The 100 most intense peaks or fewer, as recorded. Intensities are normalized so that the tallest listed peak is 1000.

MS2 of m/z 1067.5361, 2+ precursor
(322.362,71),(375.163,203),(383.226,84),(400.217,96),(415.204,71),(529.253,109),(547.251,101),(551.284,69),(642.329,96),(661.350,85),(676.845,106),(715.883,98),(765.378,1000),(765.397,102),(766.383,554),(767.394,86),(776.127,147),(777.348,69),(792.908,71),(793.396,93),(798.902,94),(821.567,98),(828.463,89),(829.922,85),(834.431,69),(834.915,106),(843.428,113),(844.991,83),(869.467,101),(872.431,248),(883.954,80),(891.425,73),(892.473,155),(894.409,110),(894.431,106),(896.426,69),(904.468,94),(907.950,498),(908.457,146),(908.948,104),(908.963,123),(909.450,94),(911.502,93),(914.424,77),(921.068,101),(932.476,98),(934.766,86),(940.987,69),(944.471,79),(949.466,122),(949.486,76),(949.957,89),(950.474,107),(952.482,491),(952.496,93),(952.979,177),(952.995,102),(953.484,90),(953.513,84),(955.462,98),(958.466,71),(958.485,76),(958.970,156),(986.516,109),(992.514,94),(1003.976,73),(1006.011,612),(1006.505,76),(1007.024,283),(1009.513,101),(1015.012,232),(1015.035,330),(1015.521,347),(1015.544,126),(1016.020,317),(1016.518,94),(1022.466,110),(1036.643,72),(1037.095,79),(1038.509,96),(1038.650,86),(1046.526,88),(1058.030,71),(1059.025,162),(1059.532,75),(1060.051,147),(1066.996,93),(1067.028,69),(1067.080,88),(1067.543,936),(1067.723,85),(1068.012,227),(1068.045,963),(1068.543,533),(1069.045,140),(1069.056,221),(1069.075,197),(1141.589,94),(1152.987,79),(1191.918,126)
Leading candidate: VMPSPKVSDTVVEPYNATLS
How sure: high
Molecular formula: C94H152N22O32S
Error: -4.1 ppm
Matched intensity: 55%
Bonds covered: 9 of 19
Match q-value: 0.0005
Measured neutral mass: 2133.058 Da
Identified fragments:
765.378 → y7
894.431 → y8
952.482 → y18++
415.204 → b4
1141.589 → b11
872.431 → b16++
907.950 → b17++
958.485 → b18++
1015.012 → b19++
676.845 → b13-NH3++
949.466 → b18-H2O++
1006.011 → b19-H2O++
1059.025 → parent-NH3++
1067.543 → parent++
375.163 → PYN internal
400.217 → NATL internal
547.251 → PYNAT internal
766.383 → y7 13C
908.457 → b17++ 13C
908.963 → b17++ 13C2
952.979 → y18++ 13C
953.484 → y18++ 13C2
1006.505 → b19-H2O++ 13C
1015.521 → b19++ 13C
1016.020 → b19++ 13C2
1016.518 → b19++ 13C3
1059.532 → parent-NH3++ 13C
1068.045 → parent++ 13C
1068.543 → parent++ 13C2
1069.045 → parent++ 13C3

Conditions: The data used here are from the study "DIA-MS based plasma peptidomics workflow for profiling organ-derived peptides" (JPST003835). Taxon: Mus musculus. There was no protease digestion in this experiment. Instrument: timsTOF HT.